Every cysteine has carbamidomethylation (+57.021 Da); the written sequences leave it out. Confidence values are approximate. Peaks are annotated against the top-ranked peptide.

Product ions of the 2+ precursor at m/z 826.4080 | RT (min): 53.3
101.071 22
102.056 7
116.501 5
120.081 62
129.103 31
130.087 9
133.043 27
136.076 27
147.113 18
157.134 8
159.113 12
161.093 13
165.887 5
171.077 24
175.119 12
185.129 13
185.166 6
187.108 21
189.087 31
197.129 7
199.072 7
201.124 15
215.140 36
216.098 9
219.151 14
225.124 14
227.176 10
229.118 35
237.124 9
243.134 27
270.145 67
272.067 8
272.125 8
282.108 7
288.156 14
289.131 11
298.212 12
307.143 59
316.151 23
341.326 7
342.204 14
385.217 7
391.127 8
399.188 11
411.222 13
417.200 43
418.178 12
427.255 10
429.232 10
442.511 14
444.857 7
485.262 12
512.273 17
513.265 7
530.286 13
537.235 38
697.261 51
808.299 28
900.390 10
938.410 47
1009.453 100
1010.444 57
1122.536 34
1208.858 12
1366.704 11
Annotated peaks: y1 +K (147.113), y2 +C (307.143), y4 +TE (537.235), y5 +C (697.261), y7 +LQ (938.410), y8 +A (1009.453), y9 +I (1122.536), b2 +TS (189.087), b3 +V (288.156), b4 +E (417.200), b5 +L (530.286), y1-H2O (129.103), y1-NH3 (130.087), y3-H2O (418.178), y6-NH3 (808.299), b2-H2O (171.077), b3-H2O (270.145), b4-H2O (399.188), b5-H2O (512.273), a2 (161.093), internal-IA-CO (157.134), internal-SV-CO (159.113), internal-IA (185.129), internal-SV (187.108), internal-VE-CO (201.124), internal-EL-CO (215.140), internal-EL-H2O (225.124), internal-LI (227.176), internal-VE (229.118), internal-EL (243.134), internal-LIA (298.212), internal-SVE (316.151), internal-VEL (342.204), internal-CTE (391.127), internal-ELIA (427.255), internal-SVEL (429.232), Q immonium (101.071), E immonium (102.056), C(cam) immonium (133.043)
Peptide call: TSVELIALQCTECK [0.95]
Mass error: +3.5 ppm
Intensity explained: 74%
Backbone bonds with an ion: 10 of 13
Precursor neutral mass: 1650.801 Da

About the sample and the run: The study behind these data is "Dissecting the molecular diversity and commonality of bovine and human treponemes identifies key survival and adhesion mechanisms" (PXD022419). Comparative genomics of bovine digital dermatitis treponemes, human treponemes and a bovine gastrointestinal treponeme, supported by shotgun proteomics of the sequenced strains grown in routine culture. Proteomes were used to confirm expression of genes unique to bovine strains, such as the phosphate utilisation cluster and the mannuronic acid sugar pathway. Protease for the digest: trypsin. Acquired on Q Exactive.